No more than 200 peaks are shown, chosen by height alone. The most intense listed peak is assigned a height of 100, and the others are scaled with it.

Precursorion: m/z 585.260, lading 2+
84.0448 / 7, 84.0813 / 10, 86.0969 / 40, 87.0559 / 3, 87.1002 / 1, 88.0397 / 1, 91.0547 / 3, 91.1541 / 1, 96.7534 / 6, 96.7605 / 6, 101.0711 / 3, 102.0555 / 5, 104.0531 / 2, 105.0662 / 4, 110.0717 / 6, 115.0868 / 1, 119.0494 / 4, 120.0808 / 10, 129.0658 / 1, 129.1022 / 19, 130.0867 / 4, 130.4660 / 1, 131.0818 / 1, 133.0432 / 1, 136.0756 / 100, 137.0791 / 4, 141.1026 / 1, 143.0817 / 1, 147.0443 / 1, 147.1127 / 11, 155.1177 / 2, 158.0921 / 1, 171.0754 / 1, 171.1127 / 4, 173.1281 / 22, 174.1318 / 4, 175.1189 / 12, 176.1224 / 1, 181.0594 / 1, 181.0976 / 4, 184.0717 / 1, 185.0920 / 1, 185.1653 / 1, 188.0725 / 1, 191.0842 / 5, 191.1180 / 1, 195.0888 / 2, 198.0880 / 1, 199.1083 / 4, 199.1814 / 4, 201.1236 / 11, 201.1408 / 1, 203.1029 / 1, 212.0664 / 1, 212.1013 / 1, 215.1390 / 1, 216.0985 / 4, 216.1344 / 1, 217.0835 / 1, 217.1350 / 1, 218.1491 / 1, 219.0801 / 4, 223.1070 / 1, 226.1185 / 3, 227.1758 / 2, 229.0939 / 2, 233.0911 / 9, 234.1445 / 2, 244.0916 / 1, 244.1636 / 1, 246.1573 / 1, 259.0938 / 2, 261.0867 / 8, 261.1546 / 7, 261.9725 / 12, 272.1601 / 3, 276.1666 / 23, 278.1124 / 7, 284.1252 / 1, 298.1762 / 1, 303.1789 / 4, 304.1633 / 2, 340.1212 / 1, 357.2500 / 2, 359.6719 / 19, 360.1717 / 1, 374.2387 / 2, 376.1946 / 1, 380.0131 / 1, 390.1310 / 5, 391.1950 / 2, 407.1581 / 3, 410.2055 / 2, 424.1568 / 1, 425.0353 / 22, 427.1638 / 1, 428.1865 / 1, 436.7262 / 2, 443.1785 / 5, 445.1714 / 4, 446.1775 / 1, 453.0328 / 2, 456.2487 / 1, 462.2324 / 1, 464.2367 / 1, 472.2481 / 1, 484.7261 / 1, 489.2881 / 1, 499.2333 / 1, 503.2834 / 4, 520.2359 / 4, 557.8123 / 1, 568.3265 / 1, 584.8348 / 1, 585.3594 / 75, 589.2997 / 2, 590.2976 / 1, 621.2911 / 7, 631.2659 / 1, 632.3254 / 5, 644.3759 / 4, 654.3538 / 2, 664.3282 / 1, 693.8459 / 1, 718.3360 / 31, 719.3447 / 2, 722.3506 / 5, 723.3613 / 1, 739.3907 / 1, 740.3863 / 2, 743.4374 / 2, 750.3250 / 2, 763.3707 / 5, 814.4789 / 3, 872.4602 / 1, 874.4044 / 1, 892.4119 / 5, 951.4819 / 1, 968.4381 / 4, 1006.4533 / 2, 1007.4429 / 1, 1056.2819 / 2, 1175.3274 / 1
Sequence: YNEMEELNK (confidence 99%)
Calculated mass: 1168.5070 Da | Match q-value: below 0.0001 | Protein: Hsp90 (TRIADDRAFT_57068, B3S0J1) | Residues: 276-284 | Stretches of unproven order: none
Fragment assignments:
136.0756,Imm-Y
86.0969,Imm-L/I
129.1022,y1-H2O
147.1127,y1
84.0813,Imm-K-NH3
261.0867,b2-NH3
261.1546,y2
278.1124,b2
84.0448,Imm-E-H2O
632.3254,y5
763.3707,y6
892.4119,y7
102.0555,Imm-E
390.1310,b3-NH3
137.0791,Imm-Y iso1
130.0867,y1-NH3
503.2834,y4
87.0559,Imm-N
407.1581,b3
374.2387,y3
104.0531,Imm-M
1006.4533,y8
87.1002,Imm-L/I iso1
874.4044,y7-H2O

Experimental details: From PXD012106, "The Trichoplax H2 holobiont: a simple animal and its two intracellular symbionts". Sample: Trichoplax sp. H2. Experimental condition: material: whole animals. Protein cleavage by trypsin. Spectra were recorded on Q Exactive using HCD fragmentation.